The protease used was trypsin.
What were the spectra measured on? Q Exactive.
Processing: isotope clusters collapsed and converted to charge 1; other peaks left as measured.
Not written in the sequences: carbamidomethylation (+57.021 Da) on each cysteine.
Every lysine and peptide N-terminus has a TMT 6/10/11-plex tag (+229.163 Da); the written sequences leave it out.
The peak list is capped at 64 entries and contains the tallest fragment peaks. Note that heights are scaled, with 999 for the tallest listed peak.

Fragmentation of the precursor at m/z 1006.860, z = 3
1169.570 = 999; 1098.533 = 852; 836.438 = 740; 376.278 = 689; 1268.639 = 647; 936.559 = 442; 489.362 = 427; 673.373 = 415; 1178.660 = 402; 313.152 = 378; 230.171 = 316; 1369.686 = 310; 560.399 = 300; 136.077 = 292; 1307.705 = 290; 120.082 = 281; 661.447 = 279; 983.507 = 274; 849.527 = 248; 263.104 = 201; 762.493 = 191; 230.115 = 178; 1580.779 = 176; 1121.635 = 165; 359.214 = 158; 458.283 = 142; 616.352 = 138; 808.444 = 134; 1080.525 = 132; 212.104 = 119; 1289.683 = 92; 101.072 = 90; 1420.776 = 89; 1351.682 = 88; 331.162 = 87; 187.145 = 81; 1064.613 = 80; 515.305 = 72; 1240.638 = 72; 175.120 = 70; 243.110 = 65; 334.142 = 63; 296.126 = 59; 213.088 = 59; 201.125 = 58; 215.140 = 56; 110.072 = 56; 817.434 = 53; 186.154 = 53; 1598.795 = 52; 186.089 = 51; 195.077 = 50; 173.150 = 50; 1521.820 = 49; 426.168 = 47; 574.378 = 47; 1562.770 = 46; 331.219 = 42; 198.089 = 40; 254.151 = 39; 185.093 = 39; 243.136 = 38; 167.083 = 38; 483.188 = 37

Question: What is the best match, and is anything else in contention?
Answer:
* EVGTGYFDAVTQTIEGGQSSTTALK | near certain

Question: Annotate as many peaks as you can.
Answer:
  1169.570 b9
  1098.533 b8
  836.438 b6
  376.278 y1
  1268.639 b10
  936.559 y7
  489.362 y2
  673.373 b5
  1178.660 y10
  313.152 internal-TQT-18
  230.171 cleaved tag
  1369.686 b11
  560.399 y3
  136.077 Y immonium
  1307.705 y11
  120.082 F immonium
  661.447 y4
  983.507 b7
  849.527 y6
  263.104 internal-FD
  762.493 y5
  230.115 internal-TQ
  1580.779 b13-18
  1121.635 y9
  359.214 b1
  458.283 b2
  616.352 b4
  808.444 a6
  1080.525 b8-18
  212.104 internal-TQ-18
  1289.683 y11-18
  101.072 Q immonium
  1420.776 y12
  1351.682 b11-18
  331.162 internal-TQT
  187.145 internal-TI-28
  1064.613 y8
  515.305 b3
  1240.638 a10
  243.110 internal-GGQ
  334.142 internal-FDA
  201.125 internal-VT
  215.140 internal-TI
  1598.795 b13
  186.089 internal-GQ
  426.168 internal-YFD
  243.136 internal-IE
  483.188 internal-GYFD

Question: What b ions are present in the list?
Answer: b1, b2, b3, b4, b5, b6, b7, b8, b9, b10, b11 and b13.